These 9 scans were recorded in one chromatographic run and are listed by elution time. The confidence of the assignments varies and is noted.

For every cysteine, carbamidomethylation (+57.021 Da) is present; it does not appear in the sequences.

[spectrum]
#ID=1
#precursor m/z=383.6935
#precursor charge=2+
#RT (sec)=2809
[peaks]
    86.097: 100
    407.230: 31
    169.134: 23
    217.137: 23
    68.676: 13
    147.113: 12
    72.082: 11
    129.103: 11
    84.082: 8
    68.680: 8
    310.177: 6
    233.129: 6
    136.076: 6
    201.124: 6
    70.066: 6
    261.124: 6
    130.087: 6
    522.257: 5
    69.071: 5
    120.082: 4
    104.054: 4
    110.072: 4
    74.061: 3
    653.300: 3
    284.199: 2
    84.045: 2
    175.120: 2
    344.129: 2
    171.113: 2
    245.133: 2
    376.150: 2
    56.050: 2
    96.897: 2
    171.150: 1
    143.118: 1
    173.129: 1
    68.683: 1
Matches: unknown

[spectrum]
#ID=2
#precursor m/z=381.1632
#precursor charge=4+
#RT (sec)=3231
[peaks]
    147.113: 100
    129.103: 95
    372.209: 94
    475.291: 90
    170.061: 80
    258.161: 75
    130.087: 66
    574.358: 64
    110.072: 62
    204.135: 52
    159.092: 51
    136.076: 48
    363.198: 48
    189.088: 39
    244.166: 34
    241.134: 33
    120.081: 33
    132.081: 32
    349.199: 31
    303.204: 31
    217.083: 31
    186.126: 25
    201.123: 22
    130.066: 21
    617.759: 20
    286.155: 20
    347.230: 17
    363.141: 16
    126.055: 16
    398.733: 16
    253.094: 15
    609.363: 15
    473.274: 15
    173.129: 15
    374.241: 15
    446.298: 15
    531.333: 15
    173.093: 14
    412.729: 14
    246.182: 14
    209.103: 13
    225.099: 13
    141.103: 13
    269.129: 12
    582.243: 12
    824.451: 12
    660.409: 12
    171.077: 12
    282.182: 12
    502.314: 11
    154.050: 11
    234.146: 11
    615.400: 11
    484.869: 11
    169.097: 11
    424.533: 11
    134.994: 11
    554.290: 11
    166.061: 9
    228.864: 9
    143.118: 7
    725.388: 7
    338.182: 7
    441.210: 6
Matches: unassigned

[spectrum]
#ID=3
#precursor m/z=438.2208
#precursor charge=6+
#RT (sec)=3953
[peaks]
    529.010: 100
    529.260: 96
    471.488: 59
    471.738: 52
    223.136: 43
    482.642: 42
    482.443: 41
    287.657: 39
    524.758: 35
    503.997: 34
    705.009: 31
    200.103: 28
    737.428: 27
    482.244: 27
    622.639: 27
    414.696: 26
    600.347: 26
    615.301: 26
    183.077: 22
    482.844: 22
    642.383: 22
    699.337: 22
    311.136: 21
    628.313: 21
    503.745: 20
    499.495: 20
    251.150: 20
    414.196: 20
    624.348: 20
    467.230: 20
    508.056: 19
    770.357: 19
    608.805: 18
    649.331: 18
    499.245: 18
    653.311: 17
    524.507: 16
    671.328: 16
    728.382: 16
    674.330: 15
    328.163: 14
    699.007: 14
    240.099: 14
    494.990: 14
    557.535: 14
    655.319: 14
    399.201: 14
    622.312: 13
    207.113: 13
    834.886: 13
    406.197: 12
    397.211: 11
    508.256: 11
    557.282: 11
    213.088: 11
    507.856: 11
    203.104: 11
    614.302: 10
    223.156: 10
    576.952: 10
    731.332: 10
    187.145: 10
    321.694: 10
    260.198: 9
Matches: no reliable match

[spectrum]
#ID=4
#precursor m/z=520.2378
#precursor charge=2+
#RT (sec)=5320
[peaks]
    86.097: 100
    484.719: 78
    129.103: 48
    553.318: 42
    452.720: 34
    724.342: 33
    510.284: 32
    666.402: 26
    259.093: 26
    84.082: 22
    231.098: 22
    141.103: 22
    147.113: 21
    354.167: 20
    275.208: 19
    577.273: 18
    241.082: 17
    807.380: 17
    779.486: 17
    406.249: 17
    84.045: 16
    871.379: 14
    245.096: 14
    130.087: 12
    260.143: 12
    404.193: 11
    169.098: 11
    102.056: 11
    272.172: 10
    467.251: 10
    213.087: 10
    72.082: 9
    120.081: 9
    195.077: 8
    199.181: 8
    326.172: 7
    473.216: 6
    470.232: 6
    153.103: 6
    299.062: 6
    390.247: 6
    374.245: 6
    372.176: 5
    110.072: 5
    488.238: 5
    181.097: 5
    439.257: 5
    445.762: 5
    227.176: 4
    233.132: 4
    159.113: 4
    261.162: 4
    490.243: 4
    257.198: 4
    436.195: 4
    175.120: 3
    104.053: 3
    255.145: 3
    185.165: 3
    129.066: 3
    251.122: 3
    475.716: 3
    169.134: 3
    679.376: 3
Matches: unidentified

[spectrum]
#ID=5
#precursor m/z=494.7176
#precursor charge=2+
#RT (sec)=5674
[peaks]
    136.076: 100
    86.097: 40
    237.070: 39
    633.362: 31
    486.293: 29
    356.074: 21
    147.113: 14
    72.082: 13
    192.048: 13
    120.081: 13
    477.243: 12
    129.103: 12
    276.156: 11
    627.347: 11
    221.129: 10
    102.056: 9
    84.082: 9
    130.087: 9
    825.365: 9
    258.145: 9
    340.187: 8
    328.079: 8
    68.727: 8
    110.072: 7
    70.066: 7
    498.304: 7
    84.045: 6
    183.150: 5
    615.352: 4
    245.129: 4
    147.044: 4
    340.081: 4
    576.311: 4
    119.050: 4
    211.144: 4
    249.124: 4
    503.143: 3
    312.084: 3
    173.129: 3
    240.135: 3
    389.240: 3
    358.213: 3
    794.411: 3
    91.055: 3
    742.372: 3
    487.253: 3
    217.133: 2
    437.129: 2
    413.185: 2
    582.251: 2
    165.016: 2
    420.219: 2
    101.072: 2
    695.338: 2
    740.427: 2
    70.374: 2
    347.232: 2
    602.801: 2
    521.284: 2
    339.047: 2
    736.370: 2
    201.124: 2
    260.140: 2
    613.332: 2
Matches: not identified

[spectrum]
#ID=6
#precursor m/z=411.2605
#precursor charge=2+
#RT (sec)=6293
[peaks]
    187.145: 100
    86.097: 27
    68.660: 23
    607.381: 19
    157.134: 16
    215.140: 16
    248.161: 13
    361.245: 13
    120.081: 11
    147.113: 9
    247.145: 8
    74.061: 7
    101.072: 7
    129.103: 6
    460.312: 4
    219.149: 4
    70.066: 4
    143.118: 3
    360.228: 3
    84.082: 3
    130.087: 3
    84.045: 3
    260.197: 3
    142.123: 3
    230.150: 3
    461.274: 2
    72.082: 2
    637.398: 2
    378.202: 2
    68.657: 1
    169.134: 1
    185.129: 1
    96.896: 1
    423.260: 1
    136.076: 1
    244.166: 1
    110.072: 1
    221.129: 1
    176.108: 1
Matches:
1. TIFVLTK (0.85)
Labelled peaks: 147.113 y1 +K | 248.161 y2 +T | 361.245 y3 +L | 460.312 y4 +V | 607.381 y5 +F | 215.140 b2 +TI | 461.274 b4 +FV | 129.103 y1-H2O | 130.087 y1-NH3 | 230.150 y2-H2O | 74.061 a1 | 187.145 a2 | 219.149 int FV-CO | 247.145 int FV | 360.228 int IFV | 72.082 Imm-V | 84.082 Imm-K-NH3 | 86.097 Imm-L/I | 120.081 Imm-F

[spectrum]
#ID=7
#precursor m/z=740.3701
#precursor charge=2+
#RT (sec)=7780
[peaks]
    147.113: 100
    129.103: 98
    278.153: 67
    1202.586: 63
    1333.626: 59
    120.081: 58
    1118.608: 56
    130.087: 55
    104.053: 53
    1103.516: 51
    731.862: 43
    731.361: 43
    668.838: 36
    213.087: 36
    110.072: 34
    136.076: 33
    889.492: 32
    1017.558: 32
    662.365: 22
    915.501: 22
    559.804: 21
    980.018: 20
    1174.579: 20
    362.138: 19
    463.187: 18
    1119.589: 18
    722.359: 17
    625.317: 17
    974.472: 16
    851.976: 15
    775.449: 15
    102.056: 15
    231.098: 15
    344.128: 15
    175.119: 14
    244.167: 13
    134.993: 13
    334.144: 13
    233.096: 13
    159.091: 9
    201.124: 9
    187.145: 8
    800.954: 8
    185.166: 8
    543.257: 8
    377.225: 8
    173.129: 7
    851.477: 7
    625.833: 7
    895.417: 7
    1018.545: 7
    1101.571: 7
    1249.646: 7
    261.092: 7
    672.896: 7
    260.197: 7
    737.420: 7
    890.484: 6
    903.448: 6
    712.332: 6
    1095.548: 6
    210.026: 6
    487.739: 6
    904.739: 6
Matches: unidentified

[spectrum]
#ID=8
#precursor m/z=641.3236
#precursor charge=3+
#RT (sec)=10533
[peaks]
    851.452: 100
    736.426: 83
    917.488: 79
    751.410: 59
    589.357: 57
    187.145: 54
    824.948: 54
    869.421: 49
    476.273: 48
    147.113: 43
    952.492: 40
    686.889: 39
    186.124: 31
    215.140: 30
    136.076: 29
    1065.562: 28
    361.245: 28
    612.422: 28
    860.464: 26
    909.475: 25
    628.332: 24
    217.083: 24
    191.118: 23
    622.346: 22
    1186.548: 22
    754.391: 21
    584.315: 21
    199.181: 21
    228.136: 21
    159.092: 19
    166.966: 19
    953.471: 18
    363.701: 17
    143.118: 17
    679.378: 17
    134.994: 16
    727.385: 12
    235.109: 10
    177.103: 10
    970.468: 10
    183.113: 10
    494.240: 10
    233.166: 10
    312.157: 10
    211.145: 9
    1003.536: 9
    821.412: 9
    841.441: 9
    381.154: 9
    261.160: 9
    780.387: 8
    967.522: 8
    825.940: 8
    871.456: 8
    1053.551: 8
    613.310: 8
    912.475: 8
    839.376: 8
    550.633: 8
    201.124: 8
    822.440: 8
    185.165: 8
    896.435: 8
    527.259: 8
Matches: unidentified

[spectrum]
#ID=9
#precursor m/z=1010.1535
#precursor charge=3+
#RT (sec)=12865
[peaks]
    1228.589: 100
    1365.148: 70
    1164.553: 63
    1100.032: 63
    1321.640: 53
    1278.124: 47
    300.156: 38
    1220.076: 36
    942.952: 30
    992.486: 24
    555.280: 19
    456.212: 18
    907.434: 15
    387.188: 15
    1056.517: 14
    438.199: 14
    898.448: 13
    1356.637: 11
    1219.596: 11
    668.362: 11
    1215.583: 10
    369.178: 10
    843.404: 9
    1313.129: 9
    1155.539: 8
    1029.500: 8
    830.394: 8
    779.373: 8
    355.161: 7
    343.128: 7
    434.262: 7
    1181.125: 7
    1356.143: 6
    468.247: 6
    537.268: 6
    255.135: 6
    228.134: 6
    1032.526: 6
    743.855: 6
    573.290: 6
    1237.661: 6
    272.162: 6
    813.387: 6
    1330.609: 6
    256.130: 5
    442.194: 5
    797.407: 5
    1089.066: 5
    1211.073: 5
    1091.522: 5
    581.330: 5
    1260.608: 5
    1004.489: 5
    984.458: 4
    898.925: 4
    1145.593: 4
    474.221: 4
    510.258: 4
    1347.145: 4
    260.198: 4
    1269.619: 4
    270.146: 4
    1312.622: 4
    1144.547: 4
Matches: no peptide assigned

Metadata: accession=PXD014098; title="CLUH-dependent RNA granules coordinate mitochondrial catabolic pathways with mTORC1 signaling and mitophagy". This sample is of Mus musculus origin. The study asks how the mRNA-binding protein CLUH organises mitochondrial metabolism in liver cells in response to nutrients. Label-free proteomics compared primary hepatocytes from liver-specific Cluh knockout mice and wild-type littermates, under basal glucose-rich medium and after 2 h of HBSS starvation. The sample: material: primary hepatocytes; genotype: liver-specific Cluh knockout. The protein sample was treated with trypsin for digestion. How were the spectra acquired? On Q Exactive, using HCD.